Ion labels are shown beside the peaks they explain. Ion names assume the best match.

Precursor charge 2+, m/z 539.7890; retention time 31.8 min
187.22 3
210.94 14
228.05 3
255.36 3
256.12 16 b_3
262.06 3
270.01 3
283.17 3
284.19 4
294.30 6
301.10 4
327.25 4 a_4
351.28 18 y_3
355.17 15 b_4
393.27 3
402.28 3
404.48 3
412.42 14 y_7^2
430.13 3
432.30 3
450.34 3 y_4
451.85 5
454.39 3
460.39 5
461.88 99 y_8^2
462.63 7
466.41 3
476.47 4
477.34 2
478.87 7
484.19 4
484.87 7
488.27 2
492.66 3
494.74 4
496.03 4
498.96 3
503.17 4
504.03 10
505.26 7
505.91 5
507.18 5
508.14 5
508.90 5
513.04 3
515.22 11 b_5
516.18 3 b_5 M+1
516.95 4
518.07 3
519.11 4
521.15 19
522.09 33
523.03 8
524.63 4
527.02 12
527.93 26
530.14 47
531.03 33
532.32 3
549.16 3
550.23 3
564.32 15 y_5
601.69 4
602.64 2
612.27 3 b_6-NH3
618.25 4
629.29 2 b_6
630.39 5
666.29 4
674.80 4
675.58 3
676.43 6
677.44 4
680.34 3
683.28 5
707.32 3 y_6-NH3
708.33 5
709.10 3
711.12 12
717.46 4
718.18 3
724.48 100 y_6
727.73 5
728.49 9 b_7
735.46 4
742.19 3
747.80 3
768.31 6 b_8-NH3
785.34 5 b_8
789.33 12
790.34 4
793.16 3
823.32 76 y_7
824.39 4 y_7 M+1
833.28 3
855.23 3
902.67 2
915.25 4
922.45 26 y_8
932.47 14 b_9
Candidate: GVVVC[Carbamidomethyl]NVGFK
Confidence: confident
PTMs: carbamidomethylation on C5; Elemental formula: C48H79N13O13S; Theoretical neutral mass: 1077.5641 Da; Mass error: -0.6 ppm; Cleavages seen: 8 of 9; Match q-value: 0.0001; Stretches of unproven order: G1-V2

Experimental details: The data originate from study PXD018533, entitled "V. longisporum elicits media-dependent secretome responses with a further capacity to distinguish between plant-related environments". This sample is of Verticillium longisporum origin. Enzyme used for proteolysis: trypsin. Data were collected with CID fragmentation on LTQ Orbitrap Velos. Fragment masses are of low resolution, good to about 0.5 m/z.